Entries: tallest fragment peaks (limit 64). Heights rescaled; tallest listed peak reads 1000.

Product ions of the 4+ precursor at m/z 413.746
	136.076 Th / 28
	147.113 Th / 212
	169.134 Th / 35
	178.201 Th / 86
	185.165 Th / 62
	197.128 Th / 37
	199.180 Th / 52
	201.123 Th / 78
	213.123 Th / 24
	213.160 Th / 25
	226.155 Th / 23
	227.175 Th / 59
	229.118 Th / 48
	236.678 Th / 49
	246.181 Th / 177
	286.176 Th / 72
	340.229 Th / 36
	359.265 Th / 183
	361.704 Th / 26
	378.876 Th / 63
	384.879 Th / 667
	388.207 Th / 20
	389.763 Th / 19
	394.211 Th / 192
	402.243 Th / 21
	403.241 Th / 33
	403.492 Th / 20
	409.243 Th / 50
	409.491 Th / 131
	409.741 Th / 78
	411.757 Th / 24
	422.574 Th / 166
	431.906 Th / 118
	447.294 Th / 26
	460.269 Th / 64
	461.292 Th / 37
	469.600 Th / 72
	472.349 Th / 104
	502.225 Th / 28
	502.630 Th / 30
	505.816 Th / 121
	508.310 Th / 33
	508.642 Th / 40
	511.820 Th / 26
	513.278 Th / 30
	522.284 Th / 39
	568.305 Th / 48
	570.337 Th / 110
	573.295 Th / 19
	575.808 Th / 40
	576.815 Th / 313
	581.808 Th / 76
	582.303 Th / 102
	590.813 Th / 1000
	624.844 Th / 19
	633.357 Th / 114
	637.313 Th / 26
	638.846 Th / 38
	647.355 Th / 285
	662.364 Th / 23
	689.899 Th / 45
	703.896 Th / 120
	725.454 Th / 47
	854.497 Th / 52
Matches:
1. [Acetyl]-SSREKVRASHLLVK (99%)
PTMs: acetylation on the N-terminus
Intensity explained: 56%
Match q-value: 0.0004
Source protein: Peptidyl-prolyl cis-trans isomerase (LOC112273307, A9TJ01)
Species: Physcomitrium patens
Precursor neutral mass: 1650.955 Da
Order not shown by the fragments: S2-E4, K5-S9
What each peak is: 147.113 y1 | 185.165 internal-LV-CO | 199.180 internal-LL-CO | 213.160 internal-LV | 227.175 internal-LL | 236.678 y4 2+ | 246.181 y2 | 359.265 y3 | 394.211 b10 3+ | 409.243 p-H2O 4+ | 409.491 p-NH3 4+ | 409.741 p-NH3 4+ M+1 | 431.906 b11 3+ | 469.600 b12 3+ | 472.349 y4 | 502.225 b4 | 508.310 y13 3+ | 508.642 y13 3+ M+1 | 513.278 b9-H2O 2+ | 522.284 b9 2+ | 581.808 b10-H2O 2+ | 582.303 b10-NH3 2+ | 590.813 b10 2+ | 638.846 b11-NH3 2+ | 647.355 b11 2+ | 703.896 b12 2+

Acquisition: Organism(s): Physcomitrium patens. Conditions of this sample: material: gametophore; extract: endogenous peptides. Keep in mind that nobody digested this sample with a protease before measuring it. Instrument: Q Exactive HF, HCD.